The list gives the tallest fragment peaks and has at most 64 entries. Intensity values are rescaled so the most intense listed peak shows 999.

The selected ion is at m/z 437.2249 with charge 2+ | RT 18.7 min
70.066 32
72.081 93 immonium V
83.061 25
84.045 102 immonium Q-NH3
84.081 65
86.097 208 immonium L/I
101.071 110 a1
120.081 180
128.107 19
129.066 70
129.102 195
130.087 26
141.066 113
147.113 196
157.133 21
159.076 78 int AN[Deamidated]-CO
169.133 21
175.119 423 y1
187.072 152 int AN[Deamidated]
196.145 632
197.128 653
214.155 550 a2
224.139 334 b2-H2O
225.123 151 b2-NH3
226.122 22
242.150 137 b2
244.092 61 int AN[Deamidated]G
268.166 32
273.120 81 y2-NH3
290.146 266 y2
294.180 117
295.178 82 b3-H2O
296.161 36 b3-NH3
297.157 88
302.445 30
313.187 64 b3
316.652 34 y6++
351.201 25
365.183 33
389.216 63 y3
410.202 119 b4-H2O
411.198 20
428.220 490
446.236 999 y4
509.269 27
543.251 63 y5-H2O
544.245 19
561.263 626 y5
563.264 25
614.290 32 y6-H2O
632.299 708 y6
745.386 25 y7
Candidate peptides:
- QLAN[Deamidated]GVDR - almost certain, 99%
Modified residues: deamidation on N4
Elemental formula: C35H60N12O14
Precursor error: +0.1 ppm
Matched intensity: 64%
Backbone bonds with an ion: 7 of 7

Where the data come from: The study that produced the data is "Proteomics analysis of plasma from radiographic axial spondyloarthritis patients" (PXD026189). The sample was taken from Homo sapiens. Digestion was done with trypsin. Acquisition instrument: Q Exactive HF.